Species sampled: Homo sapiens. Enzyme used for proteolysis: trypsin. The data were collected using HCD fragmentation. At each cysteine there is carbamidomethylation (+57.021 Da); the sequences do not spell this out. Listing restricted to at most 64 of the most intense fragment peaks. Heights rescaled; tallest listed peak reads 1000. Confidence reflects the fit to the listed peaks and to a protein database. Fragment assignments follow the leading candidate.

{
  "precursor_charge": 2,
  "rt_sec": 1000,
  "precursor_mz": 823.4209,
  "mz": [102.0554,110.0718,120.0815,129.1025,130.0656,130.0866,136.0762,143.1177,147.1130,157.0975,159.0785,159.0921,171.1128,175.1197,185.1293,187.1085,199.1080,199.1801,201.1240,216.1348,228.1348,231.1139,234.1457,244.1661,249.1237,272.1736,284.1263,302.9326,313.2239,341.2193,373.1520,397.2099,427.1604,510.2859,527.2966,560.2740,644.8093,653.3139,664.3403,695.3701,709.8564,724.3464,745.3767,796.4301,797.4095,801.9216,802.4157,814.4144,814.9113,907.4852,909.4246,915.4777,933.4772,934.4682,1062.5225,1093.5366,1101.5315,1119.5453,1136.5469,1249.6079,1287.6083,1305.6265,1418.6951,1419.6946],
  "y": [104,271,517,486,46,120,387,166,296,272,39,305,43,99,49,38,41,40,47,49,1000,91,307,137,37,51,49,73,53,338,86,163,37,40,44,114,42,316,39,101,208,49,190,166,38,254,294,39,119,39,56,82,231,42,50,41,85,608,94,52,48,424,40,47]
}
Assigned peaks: 147.1130 [y1 +K] | 234.1457 [y2 +S] | 397.2099 [y3 +Y] | 510.2859 [y4 +L] | 695.3701 [y6 +GQ] | 796.4301 [y7 +T] | 933.4772 [y8 +H] | 1062.5225 [y9 +E] | 1119.5453 [y10 +G] | 560.2740 [y10²⁺] | 1305.6265 [y11 +W] | 653.3139 [y11²⁺] | 1418.6951 [y12 +L] | 709.8564 [y12²⁺] | 745.3767 [y13²⁺ +A] | 157.0975 [b1 +(+43.01)-L] | 228.1348 [b2 +A] | 341.2193 [b3 +L] | 527.2966 [b4 +W] | 1136.5469 [b10] | 130.0866 [y1-NH3] | 216.1348 [y2-H2O] | 915.4777 [y8-H2O] | 1101.5315 [y10-H2O] | 1287.6083 [y11-H2O] | 644.8093 [y11-NH3²⁺] | 129.1025 [a1] | 313.2239 [a3] | 814.4144 [precursor-H2O²⁺] | 814.9113 [precursor-NH3²⁺] | 159.0785 [int. TG] | 185.1293 [int. AL] | 373.1520 [int. WGE] | 102.0554 [imm. E] | 110.0718 [imm. H] | 136.0762 [imm. Y] | 159.0921 [imm. W] | 1419.6946 [y12 iso1]
Proposed peptides:
1. (+43.01)-LALWGEHTGQLYSK	99%
Modifications: carbamylation on the N-terminus | Calculated monoisotopic mass: 1644.8260 Da | Precursor mass error: +0.8 ppm | Explained intensity: 75% | Protein: Apolipoprotein B-100 (APOB, P04114)